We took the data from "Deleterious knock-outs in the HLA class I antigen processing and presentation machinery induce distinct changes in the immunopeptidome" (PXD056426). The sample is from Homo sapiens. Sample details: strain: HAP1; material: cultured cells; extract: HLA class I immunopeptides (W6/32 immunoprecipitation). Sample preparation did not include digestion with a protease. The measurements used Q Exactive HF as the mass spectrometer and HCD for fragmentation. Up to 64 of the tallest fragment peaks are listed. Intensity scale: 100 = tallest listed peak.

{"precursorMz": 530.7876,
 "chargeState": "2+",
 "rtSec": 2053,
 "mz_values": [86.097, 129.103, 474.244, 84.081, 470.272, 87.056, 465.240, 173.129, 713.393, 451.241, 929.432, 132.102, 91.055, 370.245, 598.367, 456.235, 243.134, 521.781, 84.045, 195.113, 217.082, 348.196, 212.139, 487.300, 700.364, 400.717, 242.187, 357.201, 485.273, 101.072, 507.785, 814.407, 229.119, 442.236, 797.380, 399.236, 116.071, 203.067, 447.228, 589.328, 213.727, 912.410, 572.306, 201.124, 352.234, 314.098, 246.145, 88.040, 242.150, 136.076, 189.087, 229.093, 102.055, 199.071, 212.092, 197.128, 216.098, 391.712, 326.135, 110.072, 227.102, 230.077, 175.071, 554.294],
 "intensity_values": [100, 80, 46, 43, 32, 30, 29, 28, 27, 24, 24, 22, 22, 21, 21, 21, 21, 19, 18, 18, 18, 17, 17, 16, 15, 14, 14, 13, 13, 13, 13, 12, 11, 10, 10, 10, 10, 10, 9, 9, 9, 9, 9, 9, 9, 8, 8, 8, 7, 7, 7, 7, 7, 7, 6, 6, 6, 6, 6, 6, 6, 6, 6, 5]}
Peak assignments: y1 (132.102); b3 (399.236); b4 (470.272); b5 (598.367); b6 (713.393); b6²⁺ (357.201); b7²⁺ (400.717); b8²⁺ (465.240); y2-H2O (243.134); b6-H2O²⁺ (348.196); b7-H2O²⁺ (391.712); b8-H2O²⁺ (456.235); p-H2O²⁺ (521.781); E-H2O immonium (84.045); K-NH3 immonium (84.081); L/I immonium (86.097); D immonium (88.040); E immonium (102.055)
Match: RELAKDSEL
Confidence: 99%
Could also be: none in contention
Mass error: +4.3 ppm
Share of listed intensity explained: 40%
Bonds covered: 6 of 8
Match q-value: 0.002
From protein: KRR1 small subunit processome component homolog (KRR1, Q13601)
Location: 226-234
Taxon: Homo sapiens
Precursor neutral mass: 1059.561 Da
Residues whose order the peaks leave open: R1-L3
Another precursor seems to contribute: KLQDSQNNL, 2+, precursor 530.28. Ions: b2 (242.187); y2 (246.145); b3 (370.245); b4 (485.273); b5 (572.306); b6 (700.364); b7 (814.407)